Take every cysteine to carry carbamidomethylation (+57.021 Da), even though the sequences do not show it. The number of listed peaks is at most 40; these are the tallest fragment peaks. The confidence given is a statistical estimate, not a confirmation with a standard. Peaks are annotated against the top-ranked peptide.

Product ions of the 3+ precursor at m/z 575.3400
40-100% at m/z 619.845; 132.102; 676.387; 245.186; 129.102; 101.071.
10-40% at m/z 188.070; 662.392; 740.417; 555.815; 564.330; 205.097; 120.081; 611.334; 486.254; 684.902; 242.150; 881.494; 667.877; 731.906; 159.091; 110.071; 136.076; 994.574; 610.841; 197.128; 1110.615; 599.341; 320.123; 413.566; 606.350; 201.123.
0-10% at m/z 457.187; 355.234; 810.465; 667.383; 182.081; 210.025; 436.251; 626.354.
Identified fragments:
mz,ion
101.07,Q immonium
132.10,y(1)
201.12,a(2)
242.15,internal QI
245.19,y(2)
355.23,y(3)-H2O
486.25,b(4)
555.82,b(10)++
599.34,b(5)
610.84,b(11)-H2O++
611.33,b(11)-NH3++
619.85,b(11)++
667.38,b(12)-H2O++
667.88,b(12)-NH3++
676.39,b(12)++
731.91,b(13)-NH3++
740.42,b(13)++
Candidates: {"LDKELAGRVQQIQLL": "99%"}
Elemental formula: C76H134N22O23
Mass error: -0.6 ppm
Share of listed intensity explained: 58%
Source protein: Golgi-associated PDZ and coiled-coil motif-containing protein (GOPC, Q9HD26)
Protein positions: 210-224
Observed mass: 1722.998 Da
Stretches of unproven order: L1-E4, A6-Q10

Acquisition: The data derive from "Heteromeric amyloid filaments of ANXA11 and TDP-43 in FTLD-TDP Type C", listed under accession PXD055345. The sample was obtained from Homo sapiens. Experimental condition: material: prefrontal cortex, sarkosyl-insoluble filament extract; clinical group: FTLD-TDP type C; extract: sarkosyl-insoluble, chymotrypsin digest; fraction: 1. Enzyme: chymotrypsin. The instrument in this experiment was Q Exactive Plus; ions were fragmented by HCD.